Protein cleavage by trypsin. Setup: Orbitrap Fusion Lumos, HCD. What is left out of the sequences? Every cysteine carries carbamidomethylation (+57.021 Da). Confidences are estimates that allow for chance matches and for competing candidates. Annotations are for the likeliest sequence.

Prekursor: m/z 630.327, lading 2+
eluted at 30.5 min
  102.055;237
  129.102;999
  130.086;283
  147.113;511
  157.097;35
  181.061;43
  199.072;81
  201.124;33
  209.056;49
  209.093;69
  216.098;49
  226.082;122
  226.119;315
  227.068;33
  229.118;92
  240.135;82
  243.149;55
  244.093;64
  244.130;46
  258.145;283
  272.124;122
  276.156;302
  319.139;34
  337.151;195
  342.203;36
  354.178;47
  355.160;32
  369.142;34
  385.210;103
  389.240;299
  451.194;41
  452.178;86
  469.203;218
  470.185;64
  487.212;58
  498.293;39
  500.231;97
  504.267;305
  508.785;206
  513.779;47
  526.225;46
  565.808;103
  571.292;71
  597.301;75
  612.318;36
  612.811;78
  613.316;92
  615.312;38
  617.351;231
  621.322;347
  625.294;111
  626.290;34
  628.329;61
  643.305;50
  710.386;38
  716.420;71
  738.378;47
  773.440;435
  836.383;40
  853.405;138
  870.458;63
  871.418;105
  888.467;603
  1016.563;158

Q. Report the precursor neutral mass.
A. The calculation (m/z − 1.00728) × 2 returns 1258.639 Da.

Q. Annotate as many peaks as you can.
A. 147.11 y1 | 276.16 y2 | 389.24 y3 | 504.27 y4 | 617.35 y5 | 716.42 y6 | 773.44 y7 | 888.47 y8 | 1016.56 y9 | 508.79 y9 2+ | 565.81 y10 2+ | 244.09 b2 | 487.21 b4 | 643.31 b6 | 871.42 b8 | 129.10 y1-H2O | 130.09 y1-NH3 | 258.15 y2-H2O | 870.46 y8-H2O | 226.08 b2-H2O | 227.07 b2-NH3 | 354.18 b3-H2O | 355.16 b3-NH3 | 469.20 b4-H2O | 470.19 b4-NH3 | 526.23 b5-H2O | 625.29 b6-H2O | 738.38 b7-H2O | 853.41 b8-H2O | 102.06 a1 | 216.10 a2 | 615.31 a6 | 621.32 parent-H2O 2+ | 157.10 internal GV | 201.12 internal ID-CO | 229.12 internal ID | 244.13 internal KN(deam) | 272.12 internal N(deam)GV | 342.20 internal IDL | 385.21 internal N(deam)GVI

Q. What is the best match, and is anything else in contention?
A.
1. ENKN(deam)GVIDLEK, probability 99%

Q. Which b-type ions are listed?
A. b2, b4, b6 and b8.

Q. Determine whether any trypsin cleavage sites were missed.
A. 1 skipped, after K3.

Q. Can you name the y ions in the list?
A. y1, y2, y3, y4, y5, y6, y7, y8, y9 and y10.

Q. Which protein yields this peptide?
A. Serine-repeat antigen protein 6 (SERA6, Q9TY96), residues 587 to 597.